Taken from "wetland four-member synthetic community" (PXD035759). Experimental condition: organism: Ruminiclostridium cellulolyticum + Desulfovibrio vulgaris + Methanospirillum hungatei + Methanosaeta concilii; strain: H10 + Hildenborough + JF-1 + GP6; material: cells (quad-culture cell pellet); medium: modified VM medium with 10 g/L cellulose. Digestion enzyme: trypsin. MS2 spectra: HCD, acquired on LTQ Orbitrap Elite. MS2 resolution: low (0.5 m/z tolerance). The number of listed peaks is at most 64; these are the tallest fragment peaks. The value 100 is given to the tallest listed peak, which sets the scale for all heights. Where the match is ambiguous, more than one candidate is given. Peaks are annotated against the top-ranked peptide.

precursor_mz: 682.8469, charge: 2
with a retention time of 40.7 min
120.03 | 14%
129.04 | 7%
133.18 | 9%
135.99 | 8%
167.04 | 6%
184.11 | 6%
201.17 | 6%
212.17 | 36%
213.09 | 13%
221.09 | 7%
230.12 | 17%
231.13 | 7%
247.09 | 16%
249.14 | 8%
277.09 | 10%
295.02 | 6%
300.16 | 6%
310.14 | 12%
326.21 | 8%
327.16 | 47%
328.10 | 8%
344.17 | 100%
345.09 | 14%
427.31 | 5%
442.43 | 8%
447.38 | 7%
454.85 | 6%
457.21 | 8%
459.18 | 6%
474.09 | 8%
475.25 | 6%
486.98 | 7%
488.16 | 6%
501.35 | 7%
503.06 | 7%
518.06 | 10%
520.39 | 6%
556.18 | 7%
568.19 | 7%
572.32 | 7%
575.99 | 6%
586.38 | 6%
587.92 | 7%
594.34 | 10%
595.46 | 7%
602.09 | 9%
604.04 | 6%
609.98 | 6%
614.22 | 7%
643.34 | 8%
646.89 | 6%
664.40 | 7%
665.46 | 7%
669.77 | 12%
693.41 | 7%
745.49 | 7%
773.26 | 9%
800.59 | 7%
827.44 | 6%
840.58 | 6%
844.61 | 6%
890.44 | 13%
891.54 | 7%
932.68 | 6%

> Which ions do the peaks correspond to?
133.18 y_1, 230.12 y_2-NH3, 247.09 y_2, 249.14 a_2, 277.09 b_2, 326.21 y_3-H2O, 327.16 y_3-NH3, 344.17 y_3, 447.38 b_4, 457.21 y_4, 594.34 b_5, 693.41 b_6, 890.44 b_8-H2O

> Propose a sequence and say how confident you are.
YLLGM[Oxidation]VNTLPNN (prob. 99%)

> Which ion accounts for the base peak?
m/z 344.17 is labelled y_3, which refers to the last 3 residues (PNN), charge 1+.